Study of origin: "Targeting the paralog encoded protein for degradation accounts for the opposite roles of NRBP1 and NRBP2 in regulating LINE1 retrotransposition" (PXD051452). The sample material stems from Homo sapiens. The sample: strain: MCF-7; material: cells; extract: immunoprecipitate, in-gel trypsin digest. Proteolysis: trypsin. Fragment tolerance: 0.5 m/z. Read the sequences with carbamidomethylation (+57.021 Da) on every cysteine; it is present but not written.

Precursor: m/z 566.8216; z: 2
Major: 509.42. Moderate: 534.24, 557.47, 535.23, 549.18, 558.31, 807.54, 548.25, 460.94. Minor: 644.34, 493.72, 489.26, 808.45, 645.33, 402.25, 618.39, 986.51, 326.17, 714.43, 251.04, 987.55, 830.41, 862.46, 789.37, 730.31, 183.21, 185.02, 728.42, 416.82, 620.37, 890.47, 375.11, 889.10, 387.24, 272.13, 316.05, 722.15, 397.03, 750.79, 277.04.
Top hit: DPLYEIVRK, 99%
Modifications: none; Elemental formula: C52H85N13O15; Mass error: -0.1 ppm; Share of listed intensity explained: 56%; Cleavages seen: 8 of 8; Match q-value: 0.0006; Neutral mass: 1131.629 Da
Assigned peaks:
509.42: y8(2+)
557.47: precursor-H2O(2+)
807.54: y6
460.94: y7(2+)
644.34: y5
493.72: b8(2+)
489.26: b4
808.45: y6 M+1
645.33: y5 M+1
402.25: y3
618.39: b5
986.51: b8
326.17: b3
830.41: b7